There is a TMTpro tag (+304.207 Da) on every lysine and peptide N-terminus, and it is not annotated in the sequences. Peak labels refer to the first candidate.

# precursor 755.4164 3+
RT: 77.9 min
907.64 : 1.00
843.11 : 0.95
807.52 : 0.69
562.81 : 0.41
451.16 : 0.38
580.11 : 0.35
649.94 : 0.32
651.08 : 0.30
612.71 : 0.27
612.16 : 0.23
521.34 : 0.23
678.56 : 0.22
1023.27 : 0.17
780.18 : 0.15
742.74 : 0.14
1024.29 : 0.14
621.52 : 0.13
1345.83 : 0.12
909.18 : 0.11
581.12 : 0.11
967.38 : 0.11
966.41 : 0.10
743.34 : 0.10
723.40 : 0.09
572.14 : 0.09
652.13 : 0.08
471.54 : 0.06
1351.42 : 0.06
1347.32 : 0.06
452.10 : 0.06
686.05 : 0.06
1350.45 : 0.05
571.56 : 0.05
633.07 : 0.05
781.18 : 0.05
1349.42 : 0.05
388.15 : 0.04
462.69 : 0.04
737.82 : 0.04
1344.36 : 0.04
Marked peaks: y1 (451.16); y1 13C (452.10); b7²⁺ (471.54); b8²⁺ (521.34); b9-H2O²⁺ (562.81); b9²⁺ (572.14); y2 (580.11); y2 13C (581.12); y9²⁺ or b10-H2O²⁺ (612.16); b10²⁺ (621.52); y3-H2O (633.07); b11²⁺ (649.94); b12²⁺ (678.56); b13²⁺ (742.74); y4 (780.18); y4 13C (781.18); b14²⁺ (807.52); b15²⁺ (843.11); b16²⁺ (907.64); y5 (909.18); y6 (966.41); y7 (1023.27); y7 13C (1024.29)
Ranked matches:
#1 HGGTITAVTVGGEEAEK, 0.99
Mods: only the fixed ones; Theoretical neutral mass: 2263.2305 Da; Mass error: -1.4 ppm; Share of listed intensity explained: 80%; Bonds covered: 10 of 16; Measured neutral mass: 2263.227 Da; Residues the ladder does not order: H1-A7

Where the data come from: Organism: Bacillus phage SPO1. Infected lysate plus ligand (200 µM) heated 48–58 °C; soluble fraction reduced, alkylated, precipitated, trypsin/LysC digested, TMTpro 16-plex labelled, pooled, high-pH fractionated (6); Orbitrap Eclipse with FAIMS, 180-min nanoLC, SPS-MS3 quantification. Recorded for this sample: material: phage-infected cell lysate; extract: soluble protein after heat treatment (PISA); multiplexed conditions: buffer control, 3′3′-cGAMP 200 µM, 3′3′-cGG 200 µM; heat gradient 48–58 °C. Protease: trypsin. MS instrument: Orbitrap Eclipse | fragmentation: CID. Low-resolution MS/MS; allow 0.5 m/z on fragment masses.